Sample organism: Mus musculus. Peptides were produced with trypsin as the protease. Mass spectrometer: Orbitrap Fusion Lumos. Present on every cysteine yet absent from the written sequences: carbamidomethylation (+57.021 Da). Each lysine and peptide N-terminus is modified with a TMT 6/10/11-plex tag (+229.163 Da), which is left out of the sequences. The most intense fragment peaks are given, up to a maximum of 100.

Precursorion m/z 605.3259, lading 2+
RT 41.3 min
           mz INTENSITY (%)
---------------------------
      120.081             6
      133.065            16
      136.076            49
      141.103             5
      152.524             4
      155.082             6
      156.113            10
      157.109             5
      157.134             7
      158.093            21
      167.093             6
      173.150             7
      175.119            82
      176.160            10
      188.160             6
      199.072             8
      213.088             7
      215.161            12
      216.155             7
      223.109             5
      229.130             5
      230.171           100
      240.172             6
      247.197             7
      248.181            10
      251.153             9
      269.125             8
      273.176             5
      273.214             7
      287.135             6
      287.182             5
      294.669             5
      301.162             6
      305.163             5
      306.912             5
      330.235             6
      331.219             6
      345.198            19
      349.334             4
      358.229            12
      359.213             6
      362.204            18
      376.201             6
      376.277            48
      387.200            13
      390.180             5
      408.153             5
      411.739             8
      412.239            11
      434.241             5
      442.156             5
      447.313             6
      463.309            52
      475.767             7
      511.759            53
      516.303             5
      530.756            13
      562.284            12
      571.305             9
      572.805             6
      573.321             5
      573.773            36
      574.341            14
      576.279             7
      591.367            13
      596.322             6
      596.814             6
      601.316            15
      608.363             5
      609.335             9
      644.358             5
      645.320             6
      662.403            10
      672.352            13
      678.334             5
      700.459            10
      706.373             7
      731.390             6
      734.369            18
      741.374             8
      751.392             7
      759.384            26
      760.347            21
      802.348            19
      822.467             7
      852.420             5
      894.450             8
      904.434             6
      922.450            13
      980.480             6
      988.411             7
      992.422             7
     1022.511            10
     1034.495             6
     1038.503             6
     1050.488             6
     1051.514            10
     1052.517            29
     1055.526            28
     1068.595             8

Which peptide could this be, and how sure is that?
1. QNEASYLR | very strong

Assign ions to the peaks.
230.171 whole tag
175.119 y1
136.076 Y immonium
759.384 b5
158.093 y1-NH3
601.316 b3
922.450 b6
672.352 b4
358.229 b1
609.335 y5
894.450 a6
741.374 b5-H2O
904.434 b6-H2O
330.235 a1
731.390 a5
596.814 parent-NH3++
596.322 parent-H2O++
852.420 y7
157.109 y1-H2O
434.241 y3-NH3
573.321 a3
644.358 a4